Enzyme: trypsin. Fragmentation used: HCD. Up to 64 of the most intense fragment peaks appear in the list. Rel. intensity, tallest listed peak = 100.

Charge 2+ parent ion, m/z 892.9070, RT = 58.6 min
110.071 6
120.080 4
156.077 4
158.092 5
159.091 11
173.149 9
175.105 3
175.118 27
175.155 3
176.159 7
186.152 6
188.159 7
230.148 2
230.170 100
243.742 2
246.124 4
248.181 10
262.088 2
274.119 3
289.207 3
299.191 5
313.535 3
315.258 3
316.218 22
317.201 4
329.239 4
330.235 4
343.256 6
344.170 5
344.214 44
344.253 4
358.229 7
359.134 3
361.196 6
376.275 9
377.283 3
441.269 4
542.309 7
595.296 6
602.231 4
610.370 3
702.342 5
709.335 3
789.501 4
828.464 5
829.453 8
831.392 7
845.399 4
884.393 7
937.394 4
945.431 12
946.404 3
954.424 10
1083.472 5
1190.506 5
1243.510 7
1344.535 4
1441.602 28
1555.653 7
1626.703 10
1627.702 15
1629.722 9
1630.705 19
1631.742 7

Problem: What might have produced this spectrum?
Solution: [TMT6plex]-NPTC[Carbamidomethyl]ENMNFSWR
Confidence in the match: almost certain
Alternatives: none in contention

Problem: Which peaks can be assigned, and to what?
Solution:
m/z 175.118: y1 +R
m/z 361.196: y2 +W
m/z 595.296: y4 +FS
m/z 709.335: y5 +N
m/z 954.424: y7 +NM
m/z 1083.472: y8 +E
m/z 1243.510: y9 +C[Carbamidomethyl]
m/z 1344.535: y10 +T
m/z 1441.602: y11 +P
m/z 344.214: b1 +[TMT6plex]-N
m/z 441.269: b2 +P
m/z 542.309: b3 +T
m/z 702.342: b4 +C[Carbamidomethyl]
m/z 831.392: b5 +E
m/z 945.431: b6 +N
m/z 1190.506: b8 +MN
m/z 158.092: y1-NH3
m/z 344.170: y2-NH3
m/z 937.394: y7-NH3
m/z 316.218: a1
m/z 884.393: precursor-NH3++
m/z 246.124: internal SW-CO
m/z 262.088: internal TC[Carbamidomethyl]
m/z 274.119: internal SW
m/z 359.134: internal PTC[Carbamidomethyl]
m/z 120.080: F immonium
m/z 159.091: W immonium
m/z 230.170: whole tag

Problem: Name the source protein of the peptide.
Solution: RNA-binding protein FUS (FUS, P35637, Homo sapiens), residues 430 to 441; number of other genes with the same peptide: 3.

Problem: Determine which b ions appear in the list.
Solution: b1, b2, b3, b4, b5, b6 and b8.

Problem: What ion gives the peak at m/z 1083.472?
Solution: Ion: y8. m/z: 1083.472. Corresponds to the last 8 residues (ENMNFSWR), charge 1+.

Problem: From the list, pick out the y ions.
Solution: y1, y2, y4, y5, y7, y8, y9, y10 and y11.